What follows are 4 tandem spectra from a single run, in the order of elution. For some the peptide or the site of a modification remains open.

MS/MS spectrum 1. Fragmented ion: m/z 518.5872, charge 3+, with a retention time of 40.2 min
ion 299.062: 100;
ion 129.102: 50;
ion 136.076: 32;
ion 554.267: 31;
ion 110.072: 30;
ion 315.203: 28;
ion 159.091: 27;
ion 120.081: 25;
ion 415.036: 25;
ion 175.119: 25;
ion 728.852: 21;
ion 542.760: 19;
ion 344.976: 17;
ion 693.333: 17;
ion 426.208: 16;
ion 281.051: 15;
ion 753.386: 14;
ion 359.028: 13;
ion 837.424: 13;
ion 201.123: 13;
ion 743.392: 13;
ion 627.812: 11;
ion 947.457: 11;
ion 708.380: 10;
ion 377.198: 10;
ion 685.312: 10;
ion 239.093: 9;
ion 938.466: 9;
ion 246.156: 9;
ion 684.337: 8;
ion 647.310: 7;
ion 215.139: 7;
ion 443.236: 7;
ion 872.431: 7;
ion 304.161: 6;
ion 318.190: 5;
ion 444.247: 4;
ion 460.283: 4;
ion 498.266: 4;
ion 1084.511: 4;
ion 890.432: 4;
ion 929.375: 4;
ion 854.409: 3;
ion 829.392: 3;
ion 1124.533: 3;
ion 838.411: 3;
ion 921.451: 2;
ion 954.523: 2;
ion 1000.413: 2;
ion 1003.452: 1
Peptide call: PAMGIHGDKSQQER 99%
Monoisotopic mass: 1552.7416 Da
Taxon: Mus musculus
Order taken from the database: G4-I5, D8-K9, S10-Q12
Peak identities:
- immonium H, 110.072
- y1, 175.119
- y2, 304.161
- y9^2+, 542.760
- y11^2+, 627.812
- y5, 647.310
- y12^2+, 693.333
- y13^2+, 728.852
- y7, 890.432
- y8, 947.457
- y9, 1084.511

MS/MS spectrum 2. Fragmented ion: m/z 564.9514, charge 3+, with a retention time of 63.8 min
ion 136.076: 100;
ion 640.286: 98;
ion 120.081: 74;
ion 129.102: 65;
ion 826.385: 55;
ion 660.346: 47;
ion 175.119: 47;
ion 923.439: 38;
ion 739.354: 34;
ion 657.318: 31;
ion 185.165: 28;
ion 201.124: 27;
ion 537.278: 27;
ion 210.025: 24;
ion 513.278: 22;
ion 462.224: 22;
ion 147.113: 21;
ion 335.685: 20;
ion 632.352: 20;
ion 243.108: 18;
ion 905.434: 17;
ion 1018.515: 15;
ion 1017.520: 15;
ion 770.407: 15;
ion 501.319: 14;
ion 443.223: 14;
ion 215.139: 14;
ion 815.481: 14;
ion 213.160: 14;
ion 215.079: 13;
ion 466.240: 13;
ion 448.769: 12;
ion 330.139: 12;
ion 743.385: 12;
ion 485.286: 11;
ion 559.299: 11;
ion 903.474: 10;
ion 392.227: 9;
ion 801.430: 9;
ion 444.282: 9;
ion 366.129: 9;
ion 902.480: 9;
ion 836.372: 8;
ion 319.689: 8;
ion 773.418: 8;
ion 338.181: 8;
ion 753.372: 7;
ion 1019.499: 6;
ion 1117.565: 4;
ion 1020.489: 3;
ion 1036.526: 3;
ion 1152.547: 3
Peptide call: RSPGMQIPSLS[+79.9663]QRR 45%; else RSPGMQIPS[+79.9663]LSQRR 15%
The doubt is over which residue is modified.
Peak identities (first sequence):
- y1, 175.119
- y7^2+, 462.224
- b6-NH3, 640.286
- b6, 657.318
- y5, 739.354
- b7-NH3, 753.372
- b7, 770.407
- y6, 826.385
- y7-H2O, 905.434
- y7, 923.439
- y8-H2O, 1018.515
- y8-NH3, 1019.499
- y8, 1036.526

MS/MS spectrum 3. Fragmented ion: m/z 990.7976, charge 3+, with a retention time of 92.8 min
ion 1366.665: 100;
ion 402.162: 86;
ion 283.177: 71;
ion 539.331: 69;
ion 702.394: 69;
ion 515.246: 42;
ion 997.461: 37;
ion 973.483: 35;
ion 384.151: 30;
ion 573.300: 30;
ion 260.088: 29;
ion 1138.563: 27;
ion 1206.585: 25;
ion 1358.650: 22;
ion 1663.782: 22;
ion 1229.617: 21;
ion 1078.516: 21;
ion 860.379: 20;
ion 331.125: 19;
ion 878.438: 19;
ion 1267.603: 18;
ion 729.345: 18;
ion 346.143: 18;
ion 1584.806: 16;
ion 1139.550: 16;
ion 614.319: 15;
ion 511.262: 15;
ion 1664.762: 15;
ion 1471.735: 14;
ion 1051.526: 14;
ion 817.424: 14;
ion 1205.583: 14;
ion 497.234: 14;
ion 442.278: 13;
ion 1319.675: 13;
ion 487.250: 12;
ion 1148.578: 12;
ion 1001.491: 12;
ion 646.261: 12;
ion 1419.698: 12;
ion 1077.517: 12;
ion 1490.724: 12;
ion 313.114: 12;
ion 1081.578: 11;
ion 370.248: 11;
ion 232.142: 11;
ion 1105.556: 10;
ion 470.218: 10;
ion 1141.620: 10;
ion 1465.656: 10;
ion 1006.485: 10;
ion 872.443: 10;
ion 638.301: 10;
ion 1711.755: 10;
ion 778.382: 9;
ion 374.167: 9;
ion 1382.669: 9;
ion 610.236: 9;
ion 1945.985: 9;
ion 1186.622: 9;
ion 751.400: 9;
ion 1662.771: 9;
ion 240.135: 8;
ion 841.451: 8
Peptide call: DSQGLLDSSLMASGTASRSEDEESLAGQK with an M+1 precursor 60%
Peak identities:
- b3-H2O, 313.114
- b3, 331.125
- b6, 614.319
- b7, 729.345
- b20^2+, 997.461
- y21^2+, 1077.517
- y16, 1664.762

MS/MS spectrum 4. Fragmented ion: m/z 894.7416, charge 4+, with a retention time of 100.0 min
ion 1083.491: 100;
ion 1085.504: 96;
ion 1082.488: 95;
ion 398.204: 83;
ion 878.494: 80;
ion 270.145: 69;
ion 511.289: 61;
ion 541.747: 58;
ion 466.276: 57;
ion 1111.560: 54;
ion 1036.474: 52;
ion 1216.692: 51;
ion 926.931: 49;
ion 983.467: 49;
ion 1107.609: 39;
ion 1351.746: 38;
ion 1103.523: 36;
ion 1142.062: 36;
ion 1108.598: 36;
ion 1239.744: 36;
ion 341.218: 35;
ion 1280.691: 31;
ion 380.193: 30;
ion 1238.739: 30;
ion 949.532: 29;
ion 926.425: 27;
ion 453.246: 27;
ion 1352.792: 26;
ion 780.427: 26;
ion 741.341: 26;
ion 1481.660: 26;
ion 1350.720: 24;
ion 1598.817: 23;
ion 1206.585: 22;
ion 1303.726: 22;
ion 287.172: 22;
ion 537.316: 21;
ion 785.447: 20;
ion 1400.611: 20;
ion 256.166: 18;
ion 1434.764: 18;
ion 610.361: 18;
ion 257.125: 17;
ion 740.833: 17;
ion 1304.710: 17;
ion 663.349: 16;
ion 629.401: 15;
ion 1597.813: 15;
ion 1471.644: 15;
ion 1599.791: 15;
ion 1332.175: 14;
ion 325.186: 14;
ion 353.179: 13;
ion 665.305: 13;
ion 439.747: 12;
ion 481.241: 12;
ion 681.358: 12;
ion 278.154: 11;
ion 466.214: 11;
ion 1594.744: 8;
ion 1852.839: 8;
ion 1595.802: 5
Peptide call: AIALGEGPALP[+15.9949]AGVQVPTGPQTVMSPGLAPMLAPPPR with an M+1 precursor 25%; else AIALGEGPALPAGVQVPTGPQTVM[+15.9949]SPGLAPMLAPPPR with an M+1 precursor 25%; else AIALGEGPALPAGVQVP[+15.9949]TGPQTVMSPGLAPMLAPPPR with an M+1 precursor 15%; else AIALGEGPALPAGVQVPTGP[+15.9949]QTVMSPGLAPMLAPPPR with an M+1 precursor 15%
The doubt is over which residue is modified.
Taxon: Mus musculus
Peak identities (first sequence):
- b3, 256.166
- y8^2+, 439.747
- y4, 466.276
- y5, 537.316
- b9, 780.427
- y8, 878.494
- y9, 949.532
- y12, 1216.692
- y13, 1303.726
- y14, 1434.764

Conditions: Source organism: Mus musculus. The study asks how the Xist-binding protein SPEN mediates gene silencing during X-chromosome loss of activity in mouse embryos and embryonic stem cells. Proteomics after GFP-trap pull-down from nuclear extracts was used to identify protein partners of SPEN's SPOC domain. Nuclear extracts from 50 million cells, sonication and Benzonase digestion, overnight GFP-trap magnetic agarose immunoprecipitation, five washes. Conditions of this sample: material: nuclear extract; extract: GFP-trap immunoprecipitate. The digestion used trypsin. Spectra were recorded on Q Exactive HF-X using HCD fragmentation.